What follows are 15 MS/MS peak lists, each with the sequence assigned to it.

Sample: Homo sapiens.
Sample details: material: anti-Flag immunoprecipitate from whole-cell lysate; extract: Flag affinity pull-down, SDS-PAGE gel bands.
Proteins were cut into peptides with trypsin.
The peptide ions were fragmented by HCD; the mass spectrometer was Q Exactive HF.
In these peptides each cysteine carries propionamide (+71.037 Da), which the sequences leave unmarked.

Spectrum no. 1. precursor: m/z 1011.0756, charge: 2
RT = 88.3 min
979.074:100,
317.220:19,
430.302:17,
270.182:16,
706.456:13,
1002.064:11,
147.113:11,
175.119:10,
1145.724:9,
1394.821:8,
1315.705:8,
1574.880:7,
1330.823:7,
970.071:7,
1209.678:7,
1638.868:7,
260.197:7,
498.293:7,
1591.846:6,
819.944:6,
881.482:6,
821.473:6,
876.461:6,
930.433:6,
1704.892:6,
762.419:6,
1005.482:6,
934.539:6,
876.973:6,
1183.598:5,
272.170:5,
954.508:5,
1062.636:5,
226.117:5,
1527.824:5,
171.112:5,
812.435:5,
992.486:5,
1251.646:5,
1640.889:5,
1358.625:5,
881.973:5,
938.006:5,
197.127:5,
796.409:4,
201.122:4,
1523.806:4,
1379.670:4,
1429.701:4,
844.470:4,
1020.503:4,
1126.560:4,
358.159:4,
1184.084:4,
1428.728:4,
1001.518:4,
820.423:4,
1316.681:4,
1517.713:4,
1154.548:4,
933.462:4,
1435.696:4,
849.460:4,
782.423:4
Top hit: IGVLDEGKM[Oxidation]KLDYILGLK (confidence 99%)
Identified fragments: y1 at 147.11, y2 at 260.20, y3 at 317.22, y4 at 430.30, y6 at 706.46, y7 at 821.47, y9 at 1062.64, y10 at 1209.68, y12 at 1394.82, y13 2+ at 762.42, y14 at 1638.87, y14 2+ at 819.94, b2 at 171.11, b3 at 270.18, b5 at 498.29, b8 at 812.44, b12 at 1315.71, b14 at 1591.85, b14 2+ at 796.41, b15 at 1704.89, b16 2+ at 881.48, b17 2+ at 938.01, y14-CH4SO at 1574.88, parent-CH4SO 2+ at 979.07, parent-H2O 2+ at 1002.06, internal LDE at 358.16

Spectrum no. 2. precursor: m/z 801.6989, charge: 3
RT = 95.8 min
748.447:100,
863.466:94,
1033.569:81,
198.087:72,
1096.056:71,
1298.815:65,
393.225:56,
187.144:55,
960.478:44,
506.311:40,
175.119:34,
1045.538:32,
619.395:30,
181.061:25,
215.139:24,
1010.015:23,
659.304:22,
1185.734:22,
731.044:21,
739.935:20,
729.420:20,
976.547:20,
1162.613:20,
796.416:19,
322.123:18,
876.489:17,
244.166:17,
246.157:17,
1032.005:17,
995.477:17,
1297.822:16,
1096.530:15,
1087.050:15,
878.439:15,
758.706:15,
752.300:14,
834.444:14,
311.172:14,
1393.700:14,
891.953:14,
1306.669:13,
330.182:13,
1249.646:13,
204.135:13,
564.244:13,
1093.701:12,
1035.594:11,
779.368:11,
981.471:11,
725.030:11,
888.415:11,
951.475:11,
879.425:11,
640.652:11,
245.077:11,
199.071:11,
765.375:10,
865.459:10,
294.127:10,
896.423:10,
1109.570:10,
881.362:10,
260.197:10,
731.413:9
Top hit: FCLEGMEESGSEGLDELIFAR (confidence 99%)
Identified fragments: y1 at 175.12, y2 at 246.16, y3 at 393.23, y4 at 506.31, y5 at 619.40, y7 at 863.47, y8 at 976.55, y9 at 1033.57, y10 at 1162.61, y11 at 1249.65, y12 at 1306.67, y13 at 1393.70, b2 at 322.12, b7 at 881.36, y6-NH3 at 731.41, a2 at 294.13

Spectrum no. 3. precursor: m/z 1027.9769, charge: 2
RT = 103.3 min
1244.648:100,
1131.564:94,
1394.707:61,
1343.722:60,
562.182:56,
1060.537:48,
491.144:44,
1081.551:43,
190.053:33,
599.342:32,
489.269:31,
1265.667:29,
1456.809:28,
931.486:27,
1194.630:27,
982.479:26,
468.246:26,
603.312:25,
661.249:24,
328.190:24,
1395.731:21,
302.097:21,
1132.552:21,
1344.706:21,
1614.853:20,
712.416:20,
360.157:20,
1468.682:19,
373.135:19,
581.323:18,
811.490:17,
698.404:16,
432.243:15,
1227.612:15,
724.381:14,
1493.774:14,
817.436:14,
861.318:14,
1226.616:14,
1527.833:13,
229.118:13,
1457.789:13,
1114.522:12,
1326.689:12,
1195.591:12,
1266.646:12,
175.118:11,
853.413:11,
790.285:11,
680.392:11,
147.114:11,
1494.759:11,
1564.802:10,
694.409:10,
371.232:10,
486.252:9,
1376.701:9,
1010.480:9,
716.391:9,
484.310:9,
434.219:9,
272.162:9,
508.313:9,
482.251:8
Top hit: [Acetyl]-M[Oxidation]EGDAVEAIVEESETFIK (confidence 99%)
Identified fragments: y1 at 147.11, y4 at 508.31, y6 at 724.38, y8 at 982.48, y9 at 1081.55, y10 at 1194.63, y11 at 1265.67, y12 at 1394.71, y13 at 1493.77, y14 at 1564.80, b1 at 190.05, b4 at 491.14, b5 at 562.18, b6 at 661.25, b7 at 790.29, b8 at 861.32, y12-H2O at 1376.70, internal EGD at 302.10, internal EGDA at 373.14

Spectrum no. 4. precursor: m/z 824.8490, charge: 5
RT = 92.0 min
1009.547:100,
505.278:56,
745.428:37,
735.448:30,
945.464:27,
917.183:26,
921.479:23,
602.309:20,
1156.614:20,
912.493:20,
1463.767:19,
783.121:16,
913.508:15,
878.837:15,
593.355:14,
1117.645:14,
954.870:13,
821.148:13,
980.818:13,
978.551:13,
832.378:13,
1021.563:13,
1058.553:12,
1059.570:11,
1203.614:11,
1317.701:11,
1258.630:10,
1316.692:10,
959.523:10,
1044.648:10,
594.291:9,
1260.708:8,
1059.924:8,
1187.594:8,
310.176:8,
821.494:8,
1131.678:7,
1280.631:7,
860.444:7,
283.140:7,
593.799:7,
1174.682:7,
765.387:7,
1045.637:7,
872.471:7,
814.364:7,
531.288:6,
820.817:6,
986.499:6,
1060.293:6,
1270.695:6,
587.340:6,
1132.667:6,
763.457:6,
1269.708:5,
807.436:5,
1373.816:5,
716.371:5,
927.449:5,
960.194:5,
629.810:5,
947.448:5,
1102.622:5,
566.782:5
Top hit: KDGNASGTTLLEALDCILPPTRPTDKPLRLPLQDVYK (confidence 90%)
Identified fragments: y2 at 310.18, y12 2+ at 735.45, y19 2+ at 1117.65, y19 3+ at 745.43, y20 3+ at 783.12, y21 3+ at 820.82, y22 3+ at 878.84, y23 3+ at 917.18, y24 3+ at 954.87, y25 3+ at 978.55, y26 3+ at 1021.56, b9 at 832.38, b10 at 945.46, b11 at 1058.55, b12 at 1187.59, b12 2+ at 594.29, b13 at 1258.63, b13 2+ at 629.81, b3-H2O at 283.14, b9-H2O at 814.36, b10-H2O at 927.45, y21 3+ M+1 at 821.15

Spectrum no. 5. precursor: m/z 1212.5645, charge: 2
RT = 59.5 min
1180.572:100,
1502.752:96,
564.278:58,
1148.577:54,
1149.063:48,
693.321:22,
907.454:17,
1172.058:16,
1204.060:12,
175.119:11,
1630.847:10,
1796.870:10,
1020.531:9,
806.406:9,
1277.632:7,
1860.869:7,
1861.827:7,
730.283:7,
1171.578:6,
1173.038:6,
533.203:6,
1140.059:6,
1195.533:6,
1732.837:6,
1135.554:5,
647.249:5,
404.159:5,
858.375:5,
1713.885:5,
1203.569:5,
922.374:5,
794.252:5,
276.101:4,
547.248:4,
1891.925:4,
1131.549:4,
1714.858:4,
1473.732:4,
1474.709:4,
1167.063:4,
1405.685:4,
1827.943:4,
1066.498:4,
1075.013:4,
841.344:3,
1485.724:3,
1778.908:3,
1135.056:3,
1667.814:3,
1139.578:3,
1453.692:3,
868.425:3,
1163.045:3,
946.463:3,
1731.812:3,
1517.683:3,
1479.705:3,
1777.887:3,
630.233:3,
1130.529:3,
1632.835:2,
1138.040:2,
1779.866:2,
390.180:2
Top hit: M[Oxidation]QQENM[Oxidation]KPQEQLTLEPYER (confidence 99%)
Identified fragments: y1 at 175.12, y4 at 564.28, y5 at 693.32, y6 at 806.41, y7 at 907.45, y8 at 1020.53, y10 at 1277.63, y11 at 1405.69, y12 at 1502.75, y13 at 1630.85, y14 at 1777.89, y15 at 1891.93, y15 2+ at 946.46, y17 2+ at 1075.01, b2 at 276.10, b3 at 404.16, b4 at 533.20, b5 at 647.25, b7 at 922.37, b12 at 1517.68, b14 at 1731.81, b15 at 1860.87, y4-NH3 at 547.25, y12-NH3 at 1485.72, y14-CH4SO at 1713.89, y17-NH3 2+ at 1066.50, y18-NH3 2+ at 1130.53, b6-CH4SO at 730.28, b7-CH4SO at 858.38, b14-CH4SO at 1667.81, parent-H2O 2+ at 1203.57, parent-NH3 2+ at 1204.06, internal NM[Oxidation]K at 390.18

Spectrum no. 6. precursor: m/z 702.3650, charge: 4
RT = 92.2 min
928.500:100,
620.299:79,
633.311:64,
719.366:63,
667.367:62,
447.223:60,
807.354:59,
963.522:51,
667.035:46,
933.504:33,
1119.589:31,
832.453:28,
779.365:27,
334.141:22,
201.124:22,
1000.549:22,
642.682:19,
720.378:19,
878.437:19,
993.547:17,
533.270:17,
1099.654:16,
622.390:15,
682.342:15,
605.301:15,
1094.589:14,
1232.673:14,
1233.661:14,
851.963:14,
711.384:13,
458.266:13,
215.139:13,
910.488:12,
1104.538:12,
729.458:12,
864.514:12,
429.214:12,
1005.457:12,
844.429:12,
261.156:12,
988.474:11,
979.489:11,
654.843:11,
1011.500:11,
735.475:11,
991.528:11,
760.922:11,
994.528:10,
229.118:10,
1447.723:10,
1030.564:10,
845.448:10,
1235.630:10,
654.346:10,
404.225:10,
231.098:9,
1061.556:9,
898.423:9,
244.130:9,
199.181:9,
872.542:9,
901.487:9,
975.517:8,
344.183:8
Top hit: RNQSFCPTVNLDKLWTLVSEQTR (confidence 99%)
Identified fragments: y3 at 404.23, y4 at 533.27, y5 at 620.30, y6 at 719.37, y7 at 832.45, y8 at 933.50, y9 at 1119.59, y10 at 1232.67, y14 2+ at 851.96, y15 2+ at 901.49, y17 2+ at 1000.55, y17 3+ at 667.37, b5 at 633.31, b6 at 807.35, b8 at 1005.46, b9 at 1104.54, b14 2+ at 844.43, y17-H2O 2+ at 991.53, b13-NH3 2+ at 779.37, b16-NH3 2+ at 979.49, internal TV at 201.12, internal TL at 215.14, internal LD at 229.12, internal DK at 244.13

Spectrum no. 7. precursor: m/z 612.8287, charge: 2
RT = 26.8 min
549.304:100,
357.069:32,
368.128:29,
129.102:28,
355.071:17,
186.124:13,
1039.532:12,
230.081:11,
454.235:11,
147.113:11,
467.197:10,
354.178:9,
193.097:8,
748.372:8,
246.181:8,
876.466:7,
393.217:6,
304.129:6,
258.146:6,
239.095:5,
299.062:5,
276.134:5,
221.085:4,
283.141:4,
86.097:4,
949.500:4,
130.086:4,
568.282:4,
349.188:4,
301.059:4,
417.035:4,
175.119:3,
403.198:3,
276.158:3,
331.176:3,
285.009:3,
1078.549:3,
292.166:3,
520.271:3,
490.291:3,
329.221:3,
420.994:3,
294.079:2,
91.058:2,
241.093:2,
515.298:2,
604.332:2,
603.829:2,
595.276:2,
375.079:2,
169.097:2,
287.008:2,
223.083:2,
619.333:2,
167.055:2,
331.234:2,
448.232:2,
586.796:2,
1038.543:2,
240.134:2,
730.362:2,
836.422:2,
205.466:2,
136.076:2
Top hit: GKYKEETIEK (confidence 99%)
Identified fragments: y1 at 147.11, y2 at 276.16, y4 at 490.29, y5 at 619.33, y6 at 748.37, y7 at 876.47, y8 at 1039.53, y8 2+ at 520.27, b2 at 186.12, b3 at 349.19, b7 at 836.42, b8 at 949.50, b9 at 1078.55, y1-H2O at 129.10, y1-NH3 at 130.09, y2-H2O at 258.15, y6-H2O at 730.36, b2-NH3 at 169.10, b3-H2O at 331.18, parent-H2O 2+ at 603.83, internal KYKE at 549.30, imm. L/I at 86.10, imm. Y at 136.08, parent-H2O 2+ M+1 at 604.33

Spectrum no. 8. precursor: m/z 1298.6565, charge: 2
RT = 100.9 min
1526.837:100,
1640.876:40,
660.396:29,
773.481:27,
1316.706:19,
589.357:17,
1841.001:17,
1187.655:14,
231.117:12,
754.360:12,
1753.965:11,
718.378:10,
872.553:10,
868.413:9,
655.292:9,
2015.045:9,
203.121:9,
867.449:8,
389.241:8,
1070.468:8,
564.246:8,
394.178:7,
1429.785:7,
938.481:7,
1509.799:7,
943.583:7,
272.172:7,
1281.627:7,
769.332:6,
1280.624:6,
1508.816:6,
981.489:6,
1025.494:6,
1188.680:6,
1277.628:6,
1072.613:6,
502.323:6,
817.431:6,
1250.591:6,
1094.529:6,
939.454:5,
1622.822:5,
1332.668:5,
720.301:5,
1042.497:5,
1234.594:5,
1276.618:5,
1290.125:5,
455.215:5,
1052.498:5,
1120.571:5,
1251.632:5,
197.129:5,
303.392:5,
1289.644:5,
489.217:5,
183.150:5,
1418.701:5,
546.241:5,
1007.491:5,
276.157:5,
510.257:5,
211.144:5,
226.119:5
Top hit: MVYSTCSLNPIEDEAVIASLLEK (confidence 99%)
Identified fragments: y2 at 276.16, y3 at 389.24, y4 at 502.32, y5 at 589.36, y6 at 660.40, y7 at 773.48, y8 at 872.55, y9 at 943.58, y11 at 1187.66, y12 at 1316.71, y13 at 1429.79, y14 at 1526.84, y15 at 1640.88, y16 at 1753.97, y17 at 1841.00, y18 at 2015.05, b2 at 231.12, b3 at 394.18, b9 at 1070.47, y14-H2O at 1508.82, y14-NH3 at 1509.80, b5-H2O at 564.25, a2 at 203.12, parent-H2O 2+ at 1289.64, internal PI-CO at 183.15, internal PI at 211.14, internal PIED at 455.22, internal CSLN at 489.22, internal PIEDEA at 655.29

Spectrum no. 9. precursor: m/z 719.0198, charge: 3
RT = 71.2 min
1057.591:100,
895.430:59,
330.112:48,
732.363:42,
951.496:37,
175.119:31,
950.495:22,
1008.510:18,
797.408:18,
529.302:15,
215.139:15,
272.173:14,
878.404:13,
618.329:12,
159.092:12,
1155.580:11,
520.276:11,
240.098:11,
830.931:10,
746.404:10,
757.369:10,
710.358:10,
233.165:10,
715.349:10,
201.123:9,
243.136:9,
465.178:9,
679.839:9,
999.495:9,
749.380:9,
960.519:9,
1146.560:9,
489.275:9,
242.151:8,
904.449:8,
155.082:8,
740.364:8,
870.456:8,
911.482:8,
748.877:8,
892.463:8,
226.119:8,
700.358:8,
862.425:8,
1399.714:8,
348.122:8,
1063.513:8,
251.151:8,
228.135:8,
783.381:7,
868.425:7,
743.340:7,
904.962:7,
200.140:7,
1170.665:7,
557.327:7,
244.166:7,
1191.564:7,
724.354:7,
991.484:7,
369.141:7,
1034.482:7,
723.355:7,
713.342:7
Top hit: EAM[Oxidation]FSAGM[Oxidation]QLPTLDEINKK (confidence 90%)
Identified fragments: y6 at 746.40, y8 at 960.52, y9 at 1057.59, y9 2+ at 529.30, y10 at 1170.67, y15 2+ at 830.93, y16 2+ at 904.45, b3 at 348.12, b3-H2O at 330.11, parent-NH3 3+ at 713.34

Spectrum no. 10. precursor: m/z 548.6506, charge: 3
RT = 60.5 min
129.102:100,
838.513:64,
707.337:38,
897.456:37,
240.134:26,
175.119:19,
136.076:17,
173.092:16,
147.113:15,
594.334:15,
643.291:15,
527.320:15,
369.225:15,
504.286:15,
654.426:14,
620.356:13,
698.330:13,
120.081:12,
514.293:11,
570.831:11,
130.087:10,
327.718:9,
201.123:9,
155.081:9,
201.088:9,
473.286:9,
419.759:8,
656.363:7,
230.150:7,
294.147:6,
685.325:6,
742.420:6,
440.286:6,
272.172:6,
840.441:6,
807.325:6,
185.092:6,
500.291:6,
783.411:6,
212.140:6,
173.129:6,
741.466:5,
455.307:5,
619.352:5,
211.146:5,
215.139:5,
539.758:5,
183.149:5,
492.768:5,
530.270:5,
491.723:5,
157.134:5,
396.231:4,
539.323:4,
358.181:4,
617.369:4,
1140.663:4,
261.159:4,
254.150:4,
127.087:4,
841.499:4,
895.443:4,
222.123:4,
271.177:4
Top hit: RGLKPSCTIIPLM[Oxidation]K (confidence 90%)
Identified fragments: y1 at 147.11, y2 at 294.15, y4 at 504.29, y5 at 617.37, b4 at 455.31, b9 2+ at 514.29, b10 at 1140.66, b10 2+ at 570.83, b11 2+ at 619.35, y1-H2O at 129.10, y1-NH3 at 130.09, y2-CH4SO at 230.15, y4-CH4SO at 440.29, b8-NH3 at 897.46, parent-CH4SO 3+ at 527.32

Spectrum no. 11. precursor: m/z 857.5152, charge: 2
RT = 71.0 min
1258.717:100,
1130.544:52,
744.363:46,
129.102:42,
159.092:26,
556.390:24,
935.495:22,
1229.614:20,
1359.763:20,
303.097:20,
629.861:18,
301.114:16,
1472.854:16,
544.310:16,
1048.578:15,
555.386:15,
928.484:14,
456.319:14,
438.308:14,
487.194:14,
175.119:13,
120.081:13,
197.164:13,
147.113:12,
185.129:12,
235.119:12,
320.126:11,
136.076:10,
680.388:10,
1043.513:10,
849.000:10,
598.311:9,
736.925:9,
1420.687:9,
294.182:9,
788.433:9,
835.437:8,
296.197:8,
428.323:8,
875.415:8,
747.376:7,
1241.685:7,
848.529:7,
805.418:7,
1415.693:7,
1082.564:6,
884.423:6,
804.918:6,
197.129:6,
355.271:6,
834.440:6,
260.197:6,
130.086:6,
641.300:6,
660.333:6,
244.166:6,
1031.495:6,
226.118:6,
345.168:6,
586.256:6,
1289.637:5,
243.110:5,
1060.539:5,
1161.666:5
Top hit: KILTPIIFKEENLR (confidence 99%)
Identified fragments: y1 at 175.12, y5 at 660.33, y6 at 788.43, y7 at 935.50, y8 at 1048.58, y9 at 1161.67, y10 at 1258.72, y10 2+ at 629.86, y11 at 1359.76, y11 2+ at 680.39, y12 at 1472.85, y12 2+ at 736.93, b3 at 355.27, b4 at 456.32, y10-NH3 at 1241.69, b4-H2O at 438.31, a4 at 428.32, parent-NH3 2+ at 849.00, imm. F at 120.08

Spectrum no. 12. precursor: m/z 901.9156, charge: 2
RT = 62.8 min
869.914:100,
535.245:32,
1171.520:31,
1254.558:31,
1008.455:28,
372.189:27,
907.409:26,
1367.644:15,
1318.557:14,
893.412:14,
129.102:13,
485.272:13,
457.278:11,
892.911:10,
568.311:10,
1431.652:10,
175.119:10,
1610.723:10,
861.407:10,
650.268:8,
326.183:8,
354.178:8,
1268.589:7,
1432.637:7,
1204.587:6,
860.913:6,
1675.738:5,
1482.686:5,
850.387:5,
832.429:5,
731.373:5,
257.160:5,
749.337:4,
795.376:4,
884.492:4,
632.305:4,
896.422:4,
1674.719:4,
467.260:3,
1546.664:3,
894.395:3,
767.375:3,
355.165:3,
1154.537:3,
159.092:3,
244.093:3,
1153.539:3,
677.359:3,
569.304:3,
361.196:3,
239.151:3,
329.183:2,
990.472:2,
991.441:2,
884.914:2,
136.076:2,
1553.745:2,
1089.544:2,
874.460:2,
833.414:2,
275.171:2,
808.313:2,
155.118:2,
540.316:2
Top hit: KGADIM[Oxidation]YTGTVDCWR (confidence 99%)
Identified fragments: y1 at 175.12, y2 at 361.20, y3 at 535.25, y4 at 650.27, y5 at 749.34, y6 at 850.39, y7 at 907.41, y8 at 1008.46, y9 at 1171.52, y10 at 1318.56, y11 at 1431.65, y12 at 1546.66, y14 at 1674.72, b3 at 257.16, b4 at 372.19, b5 at 485.27, b6 at 632.31, b7 at 795.38, b8 at 896.42, b11 at 1153.54, b12 at 1268.59, y8-NH3 at 991.44, y10-CH4SO at 1254.56, y11-CH4SO at 1367.64, b3-H2O at 239.15, b4-H2O at 354.18, b4-NH3 at 355.17, b5-H2O at 467.26, b6-CH4SO at 568.31, b7-CH4SO at 731.37, b12-CH4SO at 1204.59, b14-H2O at 1610.72, a5 at 457.28, a7 at 767.38, parent-CH4SO 2+ at 869.91, parent-H2O 2+ at 892.91, parent-NH3 2+ at 893.41, internal GAD at 244.09, imm. Y at 136.08, imm. W at 159.09, b11 M+1 at 1154.54

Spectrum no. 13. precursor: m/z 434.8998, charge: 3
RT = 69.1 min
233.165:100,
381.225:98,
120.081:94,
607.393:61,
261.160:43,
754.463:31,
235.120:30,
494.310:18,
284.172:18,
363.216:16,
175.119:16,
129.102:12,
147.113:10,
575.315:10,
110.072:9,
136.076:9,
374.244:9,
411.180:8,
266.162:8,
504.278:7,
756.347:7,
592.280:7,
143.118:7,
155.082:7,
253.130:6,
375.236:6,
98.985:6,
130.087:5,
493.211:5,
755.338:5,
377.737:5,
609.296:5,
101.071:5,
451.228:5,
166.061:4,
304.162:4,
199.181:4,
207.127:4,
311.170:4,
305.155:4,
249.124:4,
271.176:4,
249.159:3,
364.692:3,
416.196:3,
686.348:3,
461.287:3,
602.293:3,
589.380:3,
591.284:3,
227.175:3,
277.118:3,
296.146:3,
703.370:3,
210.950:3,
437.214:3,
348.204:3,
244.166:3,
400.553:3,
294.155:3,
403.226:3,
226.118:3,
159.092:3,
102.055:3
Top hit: GLCAIAQAESLR (confidence 90%)
Identified fragments: y1 at 175.12, y3 at 375.24, y4 at 504.28, y5 at 575.32, y6 at 703.37, b4 at 416.20, y2-NH3 at 271.18, y6-NH3 at 686.35, a2 at 143.12, imm. Q at 101.07, imm. E at 102.06

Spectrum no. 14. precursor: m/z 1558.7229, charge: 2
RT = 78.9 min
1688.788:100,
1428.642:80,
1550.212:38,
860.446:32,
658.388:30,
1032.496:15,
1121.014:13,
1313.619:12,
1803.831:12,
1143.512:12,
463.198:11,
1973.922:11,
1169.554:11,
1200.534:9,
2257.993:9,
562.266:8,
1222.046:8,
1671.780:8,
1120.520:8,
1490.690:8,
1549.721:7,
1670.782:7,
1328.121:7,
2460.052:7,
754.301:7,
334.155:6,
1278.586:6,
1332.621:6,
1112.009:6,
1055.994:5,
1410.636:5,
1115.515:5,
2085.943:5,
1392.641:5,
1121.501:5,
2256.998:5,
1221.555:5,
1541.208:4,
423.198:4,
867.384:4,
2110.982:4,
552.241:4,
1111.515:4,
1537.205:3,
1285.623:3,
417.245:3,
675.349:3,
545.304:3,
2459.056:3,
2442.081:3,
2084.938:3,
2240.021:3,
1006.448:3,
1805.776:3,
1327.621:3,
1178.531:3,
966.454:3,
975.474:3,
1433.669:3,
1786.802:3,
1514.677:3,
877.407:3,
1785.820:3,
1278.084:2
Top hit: FWEVISDEHGIDPTGTYHGDSDLQLER (confidence 99%)
Identified fragments: y3 at 417.25, y4 at 545.30, y5 at 658.39, y7 at 860.45, y8 at 975.47, y9 at 1032.50, y10 at 1169.55, y11 at 1332.62, y12 at 1433.67, y13 at 1490.69, y15 at 1688.79, y18 at 1973.92, y19 at 2110.98, y19 2+ at 1055.99, y20 at 2240.02, y20 2+ at 1120.52, y22 at 2442.08, y22 2+ at 1221.56, y23 2+ at 1278.08, y24 2+ at 1327.62, b2 at 334.16, b3 at 463.20, b4 at 562.27, b5 at 675.35, b7 at 877.41, b8 at 1006.45, b9 at 1143.51, b10 at 1200.53, b11 at 1313.62, b12 at 1428.64, b18 at 2084.94, b20 at 2257.00, b22 at 2459.06, y15-H2O at 1670.78, y16-H2O at 1785.82, y16-NH3 at 1786.80, y20-H2O 2+ at 1111.52, y20-NH3 2+ at 1112.01, b12-H2O at 1410.64, a9 at 1115.52, a11 at 1285.62, parent-H2O 2+ at 1549.72, parent-NH3 2+ at 1550.21, internal HGID at 423.20, y20 2+ M+1 at 1121.01, y22 2+ M+1 at 1222.05, y23 2+ M+1 at 1278.59, y24 2+ M+1 at 1328.12, y15-H2O M+1 at 1671.78, b18 M+1 at 2085.94, b20 M+1 at 2257.99, b22 M+1 at 2460.05

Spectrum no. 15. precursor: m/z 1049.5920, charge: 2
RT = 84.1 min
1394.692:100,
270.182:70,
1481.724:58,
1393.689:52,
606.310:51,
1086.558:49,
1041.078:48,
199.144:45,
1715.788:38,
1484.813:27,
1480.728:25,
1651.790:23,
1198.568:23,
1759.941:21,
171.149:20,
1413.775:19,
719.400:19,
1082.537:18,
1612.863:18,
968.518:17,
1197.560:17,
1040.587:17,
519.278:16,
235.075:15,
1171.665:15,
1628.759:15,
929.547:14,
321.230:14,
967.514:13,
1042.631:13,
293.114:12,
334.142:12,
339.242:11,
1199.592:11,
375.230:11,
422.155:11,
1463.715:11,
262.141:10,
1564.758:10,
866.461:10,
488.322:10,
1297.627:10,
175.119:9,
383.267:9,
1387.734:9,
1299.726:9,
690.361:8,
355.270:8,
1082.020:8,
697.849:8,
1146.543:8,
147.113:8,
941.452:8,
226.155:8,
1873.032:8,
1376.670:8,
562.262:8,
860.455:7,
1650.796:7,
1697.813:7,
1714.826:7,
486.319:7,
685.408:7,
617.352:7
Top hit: KPIFQANQELAQLELISR (confidence 98%)
Identified fragments: y1 at 175.12, y3 at 375.23, y4 at 488.32, y5 at 617.35, y8 at 929.55, y9 at 1042.63, y10 at 1171.67, y11 at 1299.73, y12 at 1413.78, y13 at 1484.81, y14 at 1612.86, y15 at 1759.94, y16 at 1873.03, b2 at 226.16, b3 at 339.24, b6 at 685.41, b3-H2O at 321.23, parent-H2O 2+ at 1040.59, parent-NH3 2+ at 1041.08